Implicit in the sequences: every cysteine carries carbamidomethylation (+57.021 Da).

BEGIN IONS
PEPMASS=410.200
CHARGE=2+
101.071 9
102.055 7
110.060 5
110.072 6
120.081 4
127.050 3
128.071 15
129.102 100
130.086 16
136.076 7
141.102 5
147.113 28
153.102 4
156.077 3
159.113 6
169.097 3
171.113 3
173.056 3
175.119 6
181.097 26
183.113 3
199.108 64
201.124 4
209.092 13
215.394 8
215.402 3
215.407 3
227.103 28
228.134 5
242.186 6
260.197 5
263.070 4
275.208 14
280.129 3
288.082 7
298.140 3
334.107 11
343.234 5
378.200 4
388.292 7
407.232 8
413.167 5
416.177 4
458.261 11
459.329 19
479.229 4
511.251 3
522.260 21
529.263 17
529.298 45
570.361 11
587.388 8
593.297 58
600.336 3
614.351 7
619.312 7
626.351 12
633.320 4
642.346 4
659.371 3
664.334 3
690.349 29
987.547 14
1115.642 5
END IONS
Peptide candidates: {"[Delta:H(2)C(2)]-EAADM[Oxidation]LK": "moderate"}
Explained peaks: 102.055 -> imm. E, 128.071 -> a1, 129.102 -> y1-H2O, 130.086 -> y1-NH3, 147.113 -> y1, 199.108 -> a2, 209.092 -> b2-H2O, 227.103 -> b2, 242.186 -> y2-H2O, 260.197 -> y2, 280.129 -> b3-H2O, 298.140 -> b3, 334.107 -> internal ADM[Oxidation], 343.234 -> y3-CH4SO, 378.200 -> precursor-CH4SO 2+, 407.232 -> y3, 413.167 -> b4, 458.261 -> y4-CH4SO, 522.260 -> y4, 529.298 -> y5-CH4SO, 593.297 -> y5, 600.336 -> y6-CH4SO, 664.334 -> y6

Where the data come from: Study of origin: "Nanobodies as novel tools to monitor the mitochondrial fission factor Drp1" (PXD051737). The sample comes from Homo sapiens. Sample details: strain: HEK293; material: cell lysate pull-down (bound fraction); extract: nanotrap immunoprecipitation. enzyme=trypsin. Mass spectrometer used: Q Exactive HF. Fragment peaks have been charge-reduced to 1+ wherever their charge could be determined.